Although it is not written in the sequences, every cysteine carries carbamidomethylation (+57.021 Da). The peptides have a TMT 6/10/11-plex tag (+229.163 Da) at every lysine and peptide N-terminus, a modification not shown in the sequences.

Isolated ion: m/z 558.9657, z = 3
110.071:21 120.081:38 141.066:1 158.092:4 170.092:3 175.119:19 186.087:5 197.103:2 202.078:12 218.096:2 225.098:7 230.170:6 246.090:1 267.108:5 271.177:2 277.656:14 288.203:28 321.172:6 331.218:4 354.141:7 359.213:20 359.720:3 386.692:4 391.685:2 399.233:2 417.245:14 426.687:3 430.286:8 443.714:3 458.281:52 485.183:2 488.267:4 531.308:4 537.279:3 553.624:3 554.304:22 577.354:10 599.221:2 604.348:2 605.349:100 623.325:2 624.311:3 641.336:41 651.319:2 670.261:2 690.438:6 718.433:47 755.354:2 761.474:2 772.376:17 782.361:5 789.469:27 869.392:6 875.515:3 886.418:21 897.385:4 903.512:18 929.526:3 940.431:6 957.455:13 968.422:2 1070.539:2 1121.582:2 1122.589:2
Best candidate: EVFLANMSHEIR [99%]
PTMs: only the fixed ones
Molecular formula: C71[13C]4H120N19[15N]O21S
Backbone bonds with an ion: 11 of 11
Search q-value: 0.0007
Observed mass: 1673.875 Da
Residues whose order the peaks leave open: none
Explained peaks: immonium H 110.071 | immonium F 120.081 | y1-NH3+ 158.092 | y1+ 175.119 | AN internal 186.087 | SH-CO internal 197.103 | NM-CO internal 218.096 | SH internal 225.098 | intact tag 230.170 | NM internal 246.090 | HE internal 267.108 | y2-NH3+ 271.177 | y4++ 277.656 | y2+ 288.203 | y5++ 321.172 | a1+ 331.218 | SHE internal 354.141 | b1+ 359.213 | y6++ 386.692 | y3-H2O+ 399.233 | y3+ 417.245 | a2+ 430.286 | y7++ 443.714 | b2+ 458.281 | MSHE internal 485.183 | y4-NH3+ 537.279 | y4+ 554.304 | a3+ 577.354 | b3+ 605.349 | y5-H2O+ 623.325 | y5-NH3+ 624.311 | y5+ 641.336 | a4+ 690.438 | b4+ 718.433 | y6-NH3+ 755.354 | a5+ 761.474 | y6+ 772.376 | b5+ 789.469 | y7-NH3+ 869.392 | a6+ 875.515 | y7+ 886.418 | b6+ 903.512 | y8-NH3+ 940.431 | y8+ 957.455 | y9+ 1070.539 | b8+ 1121.582 | b8+ 13C 1122.589

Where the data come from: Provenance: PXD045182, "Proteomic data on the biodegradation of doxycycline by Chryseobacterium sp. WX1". Derived from Chryseobacterium sp. P567. The sample: strain: WX1; material: cells; time: 24 h; medium: doxycycline degradation medium. Proteins were proteolysed with trypsin. Acquisition: HCD on Orbitrap Exploris 480.